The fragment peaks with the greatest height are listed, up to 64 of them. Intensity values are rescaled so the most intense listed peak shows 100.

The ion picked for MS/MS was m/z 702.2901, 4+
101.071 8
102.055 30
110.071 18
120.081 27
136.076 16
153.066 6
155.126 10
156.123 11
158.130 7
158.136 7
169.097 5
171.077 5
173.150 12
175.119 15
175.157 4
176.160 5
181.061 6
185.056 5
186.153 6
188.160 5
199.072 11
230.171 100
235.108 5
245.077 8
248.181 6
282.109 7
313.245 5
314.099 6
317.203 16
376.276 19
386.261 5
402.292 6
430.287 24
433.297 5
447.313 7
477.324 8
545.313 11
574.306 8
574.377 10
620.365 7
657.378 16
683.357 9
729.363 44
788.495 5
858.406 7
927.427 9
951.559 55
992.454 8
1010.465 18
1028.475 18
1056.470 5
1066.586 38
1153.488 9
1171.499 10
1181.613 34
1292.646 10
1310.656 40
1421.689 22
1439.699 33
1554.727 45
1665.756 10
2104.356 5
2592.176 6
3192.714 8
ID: (tmt)-SLDS(ph)DES(ph)EDEEDDYQQK(tmt)R (prob. 99%)
Mods: a TMT 6/10/11-plex tag on the N-terminus, phosphorylation on S4, phosphorylation on S7 and a TMT 6/10/11-plex tag on K17 | Mass error: +0.1 ppm | Source protein: 28 kDa heat- and acid-stable phosphoprotein (PDAP1, Q13442) | Residues: 57-74
Assigned peaks: 101.071 (immonium Q); 102.055 (immonium E); 136.076 (immonium Y); 175.119 (y1); 230.171 (intact tag); 245.077 (internal DE); 317.203 (b1); 402.292 (a2); 430.287 (b2); 545.313 (b3); 729.363 (b5-H3PO4); 788.495 (y4); 858.406 (b6-H3PO4); 951.559 (y5); 1066.586 (y6); 1181.613 (y7); 1292.646 (y8-H2O); 1310.656 (y8); 1421.689 (y9-H2O); 1439.699 (y9); 1554.727 (y10); 1665.756 (y11-H2O)

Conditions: Species of origin: Homo sapiens. Conditions of this sample: strain: iPSC line with NKX2-1 GFP and SFTPC tdTomato reporters; material: iPSC-derived alveolar epithelial type 2 cells; genotype: doxycycline-inducible KRAS G12D in AAVS1; extract: phosphopeptide enrichment; tmt mix: doxycycline vs vehicle. Proteins were subjected to digestion with trypsin. Run on Q Exactive HF-X. Note that fragments of known charge are reported as if singly charged.